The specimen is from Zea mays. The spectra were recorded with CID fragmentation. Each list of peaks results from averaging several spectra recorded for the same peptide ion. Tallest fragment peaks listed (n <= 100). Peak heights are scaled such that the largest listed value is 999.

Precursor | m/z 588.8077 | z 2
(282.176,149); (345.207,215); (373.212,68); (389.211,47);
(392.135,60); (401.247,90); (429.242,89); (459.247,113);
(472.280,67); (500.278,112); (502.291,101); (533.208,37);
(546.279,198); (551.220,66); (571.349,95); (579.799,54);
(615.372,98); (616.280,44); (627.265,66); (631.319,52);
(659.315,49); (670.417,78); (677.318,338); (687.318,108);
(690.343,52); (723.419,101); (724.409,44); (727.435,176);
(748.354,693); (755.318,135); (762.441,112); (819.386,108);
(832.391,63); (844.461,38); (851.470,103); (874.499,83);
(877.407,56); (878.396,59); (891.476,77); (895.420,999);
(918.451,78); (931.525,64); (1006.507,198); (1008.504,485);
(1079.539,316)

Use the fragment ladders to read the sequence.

With m/z 588.8077 and charge 2+, the precursor has a neutral mass of 1175.601 Da.

From the C-terminus, the y series, with water plus one proton (19.018) as its origin:
y? 345.207: +326.189 = a stretch of undetermined residues
y? 459.247: +114.040 = N
y? 546.279: +87.032 = S
y? 677.318: +131.039 = M
y? 748.354: +71.036 = A
y? 895.420: +147.066 = F
y? 1008.504: +113.084 = L/I
y? 1079.539: +71.035 = A
Gap between the last y ion and the whole peptide (MH+): 97.07 = P

b series | from N-terminus | start H+ (1.007):
b? 282.176: +281.169 = a stretch of undetermined residues
b? 429.242: +147.066 = F
b? 500.278: +71.036 = A
b? 631.319: +131.041 = M
b? 832.391: +201.072 = a gap that may be N + S (this step gives no order)
From: last b ion; to: whole peptide (MH+ - H2O); difference: 326.21 = a stretch of undetermined residues

Result: PALFAMSN[326.189], incomplete where a mass is shown. L stands for leucine or isoleucine, which have the same mass.

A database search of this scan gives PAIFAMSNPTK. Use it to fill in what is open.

PTK weighs 326.195, for the gap of 326.189.
Whole peptide: calculated 1175.601 Da, measured 1175.601.

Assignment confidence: 99%
Peak annotations:
  895.420 y8
  748.354 y7
  1008.504 y9
  677.318 y6
  1079.539 y10
  345.207 y3
  546.279 y5
  282.176 b3
  459.247 y4
  500.278 b5
  401.247 a4
  429.242 b4
  472.280 a5
  832.391 b8
  878.396 y8-NH3
  877.407 y8-H2O
  579.799 parent-H2O(2+)
  631.319 b6